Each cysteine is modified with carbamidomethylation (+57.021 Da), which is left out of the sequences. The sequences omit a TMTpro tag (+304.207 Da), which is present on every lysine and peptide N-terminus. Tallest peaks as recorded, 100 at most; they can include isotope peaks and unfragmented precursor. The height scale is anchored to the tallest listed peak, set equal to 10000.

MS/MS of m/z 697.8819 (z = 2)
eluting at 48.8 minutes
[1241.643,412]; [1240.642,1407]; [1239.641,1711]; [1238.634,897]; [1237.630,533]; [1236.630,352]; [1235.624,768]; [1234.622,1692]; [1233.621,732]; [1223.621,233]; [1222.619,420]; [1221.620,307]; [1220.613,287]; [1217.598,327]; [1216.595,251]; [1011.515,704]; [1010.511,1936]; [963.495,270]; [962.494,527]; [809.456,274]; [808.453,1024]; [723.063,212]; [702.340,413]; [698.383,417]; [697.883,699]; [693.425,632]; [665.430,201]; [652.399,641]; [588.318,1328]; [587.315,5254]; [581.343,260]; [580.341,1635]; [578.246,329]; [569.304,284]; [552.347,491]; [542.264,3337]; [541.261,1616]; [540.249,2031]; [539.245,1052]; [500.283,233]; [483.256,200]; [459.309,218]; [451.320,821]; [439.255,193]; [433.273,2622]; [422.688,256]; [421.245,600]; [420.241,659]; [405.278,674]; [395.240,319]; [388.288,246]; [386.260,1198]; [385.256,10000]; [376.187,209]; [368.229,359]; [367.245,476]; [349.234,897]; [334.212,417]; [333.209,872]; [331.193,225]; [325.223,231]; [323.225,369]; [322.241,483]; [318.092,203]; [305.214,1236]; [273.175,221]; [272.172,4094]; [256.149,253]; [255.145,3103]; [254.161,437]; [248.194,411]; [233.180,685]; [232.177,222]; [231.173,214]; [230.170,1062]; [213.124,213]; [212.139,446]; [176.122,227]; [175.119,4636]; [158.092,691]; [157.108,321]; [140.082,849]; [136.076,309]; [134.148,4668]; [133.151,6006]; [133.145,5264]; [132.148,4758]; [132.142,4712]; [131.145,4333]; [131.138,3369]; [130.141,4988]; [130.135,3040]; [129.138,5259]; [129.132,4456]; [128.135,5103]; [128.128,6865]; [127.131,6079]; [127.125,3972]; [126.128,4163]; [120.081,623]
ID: QFLDSDIPR (confidence 99%)
Modified residues: only the fixed ones
Elemental formula: C56[13C]7H100N14[15N]2O19
Theoretical neutral mass: 1393.7526 Da
Precursor mass error: -2.4 ppm
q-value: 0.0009
From protein: Kinesin-like protein KIF1A (Kif1a, F1M4A4)
Position in protein: 1244-1252
Precursor neutral mass: 1393.749 Da
Order not shown by the fragments: none
Identified fragments:
- Imm-F, 120.081
- reporter, 126.128
- reporter, 127.125
- reporter, 127.131
- reporter, 128.128
- reporter, 128.135
- reporter, 129.132
- reporter, 129.138
- reporter, 130.135
- reporter, 130.141
- reporter, 131.138
- reporter, 131.145
- reporter, 132.142
- reporter, 132.148
- reporter, 133.145
- reporter, 133.151
- reporter, 134.148
- y1-H2O, 157.108
- y1-NH3, 158.092
- y1, 175.119
- y1 iso1, 176.122
- y2-H2O, 254.161
- y2-NH3, 255.145
- y2-NH3 iso1, 256.149
- y2, 272.172
- y2 iso1, 273.175
- cleaved tag, 305.214
- int DSD, 318.092
- y3-H2O, 367.245
- y3-NH3, 368.229
- int FLD, 376.187
- y3, 385.256
- y3 iso1, 386.260
- a1, 405.278
- b1, 433.273
- y4-NH3, 483.256
- y4, 500.283
- a2, 552.347
- y5-H2O, 569.304
- b2, 580.341
- b2 iso1, 581.343
- y5, 587.315
- y5 iso1, 588.318
- a3, 665.430
- b3, 693.425
- precursor^2, 697.883
- precursor^2 iso1, 698.383
- y6, 702.340
- b4, 808.453
- b4 iso1, 809.456
- y8, 962.494
- y8 iso1, 963.495
- b6, 1010.511
- b6 iso1, 1011.515

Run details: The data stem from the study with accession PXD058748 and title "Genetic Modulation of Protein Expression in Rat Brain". Material from Rattus norvegicus was analysed. Sample conditions: material: whole brain. Digestion: trypsin. Acquired on Orbitrap Fusion with HCD.